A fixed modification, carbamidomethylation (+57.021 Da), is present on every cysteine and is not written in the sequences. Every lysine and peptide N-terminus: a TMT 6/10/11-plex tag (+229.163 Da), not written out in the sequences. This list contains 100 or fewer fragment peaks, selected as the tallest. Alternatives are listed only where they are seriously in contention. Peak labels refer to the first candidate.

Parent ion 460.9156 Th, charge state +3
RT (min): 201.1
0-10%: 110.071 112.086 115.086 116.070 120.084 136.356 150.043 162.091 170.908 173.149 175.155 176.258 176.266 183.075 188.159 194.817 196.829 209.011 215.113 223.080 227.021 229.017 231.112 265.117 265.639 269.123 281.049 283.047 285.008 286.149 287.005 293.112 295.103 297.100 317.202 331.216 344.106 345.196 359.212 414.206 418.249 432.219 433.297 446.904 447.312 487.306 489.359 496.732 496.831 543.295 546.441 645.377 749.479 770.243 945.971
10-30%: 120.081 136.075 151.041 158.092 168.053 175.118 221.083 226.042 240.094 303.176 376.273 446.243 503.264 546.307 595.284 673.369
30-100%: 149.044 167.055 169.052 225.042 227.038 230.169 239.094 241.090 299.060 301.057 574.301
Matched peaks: 112.086 = Imm-R-NH3, 136.075 = Imm-Y, 158.092 = y1-NH3, 175.118 = y1, 215.113 = y2-NH3, 230.169 = cleaved tag, 286.149 = y3-NH3, 303.176 = y3, 331.216 = a1, 359.212 = b1, 414.206 = y4-H2O, 418.249 = a2, 432.219 = y4, 446.243 = b2, 503.264 = b3, 546.307 = a4, 574.301 = b4, 595.284 = y5, 645.377 = a5, 673.369 = b5
Peptide call: ESGAVLYEAGR
Estimated confidence: almost certain, 99%
Also possible: none close
Modified residues: only the fixed ones | Molecular formula: C57[13C]4H98N15[15N]O20 | Bonds covered: 9 of 10 | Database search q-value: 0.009 | Neutral mass: 1379.725 Da | Residues the ladder does not order: A9-G10

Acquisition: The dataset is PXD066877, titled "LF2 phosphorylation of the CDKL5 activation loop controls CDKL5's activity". The sample comes from Chlamydomonas reinhardtii. Experimental condition: method: TMT 6-plex, Q Exactive Plus. For digestion, trypsin was used. Fragmentation was done with HCD.